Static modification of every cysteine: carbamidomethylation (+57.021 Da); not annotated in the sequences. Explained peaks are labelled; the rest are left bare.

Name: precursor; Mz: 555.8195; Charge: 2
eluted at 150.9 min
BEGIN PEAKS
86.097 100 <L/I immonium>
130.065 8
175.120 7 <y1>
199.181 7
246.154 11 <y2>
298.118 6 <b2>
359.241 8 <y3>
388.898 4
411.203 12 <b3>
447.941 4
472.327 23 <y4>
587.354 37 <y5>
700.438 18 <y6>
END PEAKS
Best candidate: (pyro)-QWLLDLLAR (high)
PTMs: cyclisation to pyroglutamate on the N-terminus
Calculated monoisotopic mass: 1109.6233 Da
Precursor mass error: +1.0 ppm
Share of listed intensity explained: 91%
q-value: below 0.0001
Stretches of unproven order: Q1-W2

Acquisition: In terms of species, the sample is from Microbacterium sp. Conditions of this sample: strain: HG3. Protein digestion was performed with trypsin. Acquisition was done on Q Exactive HF.